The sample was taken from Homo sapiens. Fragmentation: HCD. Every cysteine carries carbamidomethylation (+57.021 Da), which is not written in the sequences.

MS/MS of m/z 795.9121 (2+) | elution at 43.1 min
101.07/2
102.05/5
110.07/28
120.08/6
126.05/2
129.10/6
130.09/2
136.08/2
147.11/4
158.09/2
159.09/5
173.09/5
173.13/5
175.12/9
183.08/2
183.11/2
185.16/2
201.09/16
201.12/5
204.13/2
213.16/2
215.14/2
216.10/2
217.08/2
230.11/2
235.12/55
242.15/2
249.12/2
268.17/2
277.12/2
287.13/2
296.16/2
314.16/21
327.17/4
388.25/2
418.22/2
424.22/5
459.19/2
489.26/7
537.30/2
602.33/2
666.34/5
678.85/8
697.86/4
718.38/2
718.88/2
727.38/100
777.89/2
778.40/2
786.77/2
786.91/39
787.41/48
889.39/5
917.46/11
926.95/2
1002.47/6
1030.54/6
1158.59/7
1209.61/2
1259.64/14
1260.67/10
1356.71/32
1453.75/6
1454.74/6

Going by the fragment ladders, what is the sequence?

Taking the precursor at m/z 795.9121 with its charge of 2+, we get a neutral mass of 1589.810 Da.

Series: y; read from: C-terminus; start: water plus a proton (19.018):
y1 175.12: +156.10 = R
y3 418.22: +243.10 = possibly D + Q, or E + N, or G + W
y4 489.26: +71.04 = A
y5 602.33: +113.07 = L/I
y7 917.46: +315.13 = possibly E + W
y8 1030.54: +113.08 = L/I
y9 1158.59: +128.05 = Q
y10 1259.64: +101.05 = T
y11 1356.71: +97.07 = P
y12 1453.75: +97.04 = P
Spacing between the final y ion and MH+: 137.07 = H

That gives HPPTQL[315.13]LA[243.10]R; these steps do not settle the rest. Any L could be I.

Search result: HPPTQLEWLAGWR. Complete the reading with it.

315.13: EW, 315.122 by calculation
243.10: GW, 243.101 by calculation
Calculated mass 1589.810 Da; observed 1589.810 Da.

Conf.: confident
Explained peaks: 727.38 y(12)²⁺ | 235.12 b(2) | 787.41 parent-NH3²⁺ | 786.91 parent-H2O²⁺ | 1356.71 y(11) | 110.07 imm. H | 314.16 b(3)-H2O | 1259.64 y(10) | 917.46 y(7) | 175.12 y(1) | 678.85 y(11)²⁺ | 489.26 y(4) | 1158.59 y(9) | 1454.74 y(12) iso1 | 1453.75 y(12) | 1030.54 y(8) | 159.09 imm. W | 666.34 internal PPTQLE | 102.05 imm. E | 424.22 internal PPTQ | 101.07 imm. Q | 418.22 y(3) | 296.16 internal PPT | 602.33 y(5) | 537.30 internal PPTQL | 718.88 y(12)-H2O²⁺ iso1 | 230.11 internal TQ | 718.38 y(12)-H2O²⁺ | 158.09 y(1)-NH3 | 242.15 internal QL